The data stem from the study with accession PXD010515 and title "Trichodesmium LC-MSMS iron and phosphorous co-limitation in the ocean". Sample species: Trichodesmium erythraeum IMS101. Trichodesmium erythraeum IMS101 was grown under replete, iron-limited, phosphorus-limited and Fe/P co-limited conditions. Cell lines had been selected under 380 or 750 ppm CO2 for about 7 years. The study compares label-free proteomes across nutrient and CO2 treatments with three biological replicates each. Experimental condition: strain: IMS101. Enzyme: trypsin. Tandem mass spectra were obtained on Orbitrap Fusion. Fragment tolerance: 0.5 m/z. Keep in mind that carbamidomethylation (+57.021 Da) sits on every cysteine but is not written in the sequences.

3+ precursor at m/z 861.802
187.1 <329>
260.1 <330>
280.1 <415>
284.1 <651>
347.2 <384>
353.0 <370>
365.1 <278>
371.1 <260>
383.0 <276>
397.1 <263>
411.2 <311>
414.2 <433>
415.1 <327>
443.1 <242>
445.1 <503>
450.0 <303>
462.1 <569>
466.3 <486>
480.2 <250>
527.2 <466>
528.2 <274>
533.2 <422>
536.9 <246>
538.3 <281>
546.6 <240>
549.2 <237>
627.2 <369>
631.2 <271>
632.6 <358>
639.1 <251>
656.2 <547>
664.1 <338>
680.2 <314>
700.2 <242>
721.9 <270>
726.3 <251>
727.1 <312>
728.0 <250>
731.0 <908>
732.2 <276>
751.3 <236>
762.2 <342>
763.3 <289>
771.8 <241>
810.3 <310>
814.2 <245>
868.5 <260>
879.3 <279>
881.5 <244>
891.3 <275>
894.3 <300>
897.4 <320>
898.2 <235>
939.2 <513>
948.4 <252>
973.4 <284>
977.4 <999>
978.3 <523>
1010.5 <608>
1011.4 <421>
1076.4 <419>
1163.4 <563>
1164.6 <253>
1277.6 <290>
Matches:
* LKN[Deamidated]GLPWSIPVTLSVSEEVADSIK - 0.85
Molecular formula: C117H191N27O38 | Intensity explained: 33% | Cleavages seen: 13 of 23 | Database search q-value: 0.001 | Protein match: Sulfate adenylyltransferase (sat, Q111K4) | Neutral mass: 2582.384 Da | Order not fixed by the main ion series: L1-G4, P6-W7, P10-T12, S16-V19, I23-K24
Peaks accounted for:
  260.1 y2
  347.2 y3
  397.1 b4-17
  414.2 b4
  462.1 y4
  527.2 b5
  533.2 y5
  639.1 y12(2+)
  810.3 b7
  897.4 b8
  898.2 b8 M+1
  977.4 y9
  978.3 y9 M+1
  1010.5 b9
  1011.4 b9 M+1
  1076.4 y10
  1163.4 y11